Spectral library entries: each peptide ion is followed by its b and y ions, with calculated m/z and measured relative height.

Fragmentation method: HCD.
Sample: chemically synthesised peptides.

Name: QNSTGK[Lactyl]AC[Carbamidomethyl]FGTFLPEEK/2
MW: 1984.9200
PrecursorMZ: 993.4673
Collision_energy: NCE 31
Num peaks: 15
147.113 213 y1
243.109 181 b2
276.155 177 y2
330.141 70 b3
405.198 100 y3
488.210 167 b5
502.251 999 y4
615.335 23 y5
688.326 42 b6
742.846 6 b13²⁺
762.403 20 y6
863.451 39 y7
920.472 171 y8
1067.541 58 y9
1123.484 37 b10

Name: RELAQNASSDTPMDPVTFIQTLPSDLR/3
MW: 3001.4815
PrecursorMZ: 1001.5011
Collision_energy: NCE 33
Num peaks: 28
175.119 417 y1
286.151 70 b2
288.203 825 y2
399.235 59 b3
470.272 103 b4
490.262 85 y4
587.278 80 b11²⁺
587.315 999 y5
598.331 149 b5
700.399 319 y6
712.374 121 b6
783.411 190 b7
801.446 454 y7
807.365 109 b15²⁺
856.899 92 b16²⁺
870.443 138 b8
915.477 70 y16²⁺
929.505 539 y8
957.475 57 b9
1042.589 393 y9
1072.502 421 b10
1173.549 575 b11
1189.658 358 y10
1290.705 402 y11
1401.643 176 b13
1486.826 312 y13
1516.670 690 b14
1601.853 77 y14

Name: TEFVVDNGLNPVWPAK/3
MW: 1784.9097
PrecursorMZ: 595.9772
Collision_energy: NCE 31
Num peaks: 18
147.113 902 y1
218.150 51 y2
231.098 999 b2
315.203 926 y3
349.205 367 y6²⁺
378.166 404 b3
406.227 290 y7²⁺
477.234 332 b4
501.282 373 y4
548.301 160 y10²⁺
576.303 113 b5
600.350 16 y5
655.349 21 y12²⁺
691.330 169 b6
697.403 918 y6
811.446 406 y7
862.394 180 b8
1095.595 276 y10

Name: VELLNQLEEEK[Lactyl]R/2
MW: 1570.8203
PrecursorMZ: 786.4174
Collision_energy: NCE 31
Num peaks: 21
175.119 865 y1
229.118 999 b2
342.202 634 b3
375.235 194 y2
504.278 219 y3
559.278 30 y8²⁺
569.329 65 b5
633.320 307 y4
672.362 62 y10²⁺
697.388 60 b6
736.883 35 y11²⁺
762.363 384 y5
810.472 22 b7
875.447 354 y6
939.515 13 b8
1003.505 287 y7
1068.557 20 b9
1117.548 728 y8
1230.632 161 y9
1343.717 76 y10
1472.759 16 y11

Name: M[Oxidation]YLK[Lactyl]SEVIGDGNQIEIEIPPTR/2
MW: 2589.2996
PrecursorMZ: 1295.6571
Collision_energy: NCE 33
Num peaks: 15
175.119 213 y1
311.106 214 b2
424.190 312 b3
470.272 999 y4
583.356 120 y5
624.306 142 b4
712.399 81 y6
825.483 110 y7
939.449 45 b7
954.525 107 y8
1366.733 225 y12
1481.759 69 y13
1538.781 372 y14
1651.865 226 y15
1750.933 95 y16

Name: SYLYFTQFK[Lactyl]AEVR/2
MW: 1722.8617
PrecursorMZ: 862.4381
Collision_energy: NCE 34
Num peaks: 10
175.119 999 y1
251.103 994 b2
274.187 268 y2
364.187 267 b3
821.452 391 y6
949.510 296 y7
1050.558 675 y8
1197.626 739 y9
1360.690 594 y10
1473.774 197 y11